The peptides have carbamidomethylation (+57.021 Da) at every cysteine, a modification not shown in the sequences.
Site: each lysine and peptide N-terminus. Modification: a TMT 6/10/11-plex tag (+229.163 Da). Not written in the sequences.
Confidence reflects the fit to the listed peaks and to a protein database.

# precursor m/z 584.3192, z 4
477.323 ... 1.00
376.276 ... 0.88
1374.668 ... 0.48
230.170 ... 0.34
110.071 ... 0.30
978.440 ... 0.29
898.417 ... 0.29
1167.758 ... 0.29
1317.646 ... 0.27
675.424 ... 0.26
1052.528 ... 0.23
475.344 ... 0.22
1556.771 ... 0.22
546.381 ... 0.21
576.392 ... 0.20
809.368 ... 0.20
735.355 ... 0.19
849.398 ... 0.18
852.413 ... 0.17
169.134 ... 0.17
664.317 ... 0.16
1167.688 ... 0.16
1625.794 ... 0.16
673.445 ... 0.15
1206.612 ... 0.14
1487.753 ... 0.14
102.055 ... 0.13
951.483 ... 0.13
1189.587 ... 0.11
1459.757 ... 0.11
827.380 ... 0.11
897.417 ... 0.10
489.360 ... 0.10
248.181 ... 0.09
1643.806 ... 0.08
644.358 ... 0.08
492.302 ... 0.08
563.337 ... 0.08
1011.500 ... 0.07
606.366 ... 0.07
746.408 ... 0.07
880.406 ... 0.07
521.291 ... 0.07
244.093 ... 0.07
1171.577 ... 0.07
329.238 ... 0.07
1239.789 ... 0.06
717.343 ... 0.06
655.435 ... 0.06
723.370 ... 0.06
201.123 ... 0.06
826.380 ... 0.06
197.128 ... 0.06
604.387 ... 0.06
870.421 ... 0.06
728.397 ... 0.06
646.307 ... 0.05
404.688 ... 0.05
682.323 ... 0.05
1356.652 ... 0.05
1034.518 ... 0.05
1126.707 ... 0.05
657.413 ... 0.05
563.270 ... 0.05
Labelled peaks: y2 at 477.323, y1 at 376.276, b10 at 1374.668, intact tag at 230.170, immonium H at 110.071, b9 at 1317.646, b7 at 1052.528, b12-H2O at 1556.771, y3 at 576.392, b5 at 852.413, internal PV-CO at 169.134, y4 at 673.445, b11 at 1487.753, immonium E at 102.055, b6 at 951.483, b8 at 1189.587, a11 at 1459.757, b13-H2O at 1643.806, b2 at 492.302, b3 at 563.337, b8-H2O at 1171.577, b1 at 329.238, y4-H2O at 655.435, b4 at 723.370, internal VT at 201.123, internal PV at 197.128, b10-H2O at 1356.652, b7-H2O at 1034.518
Rank 1: VYACEVTHQGLSSPVTK, secure, 99%
PTMs: only the fixed ones
Molecular formula: C97[13C]8H170N24[15N]2O31S
Calculated mass: 2333.2455 Da
Bond coverage: 15 of 16
Residues the ladder does not order: none

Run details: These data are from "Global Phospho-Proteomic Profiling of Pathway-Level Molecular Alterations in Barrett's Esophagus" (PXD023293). Sample source (organism): Homo sapiens. Sample details: material: esophageal biopsy; multiplexed: Barrett's esophagus, paired adjacent normal and non-Barrett's control biopsies. Digested with trypsin. The mass spectrometer used for acquisition was Q Exactive HF-X. These are deconvoluted peaks, so an ion of higher charge, the precursor included, can appear at its 1+ m/z.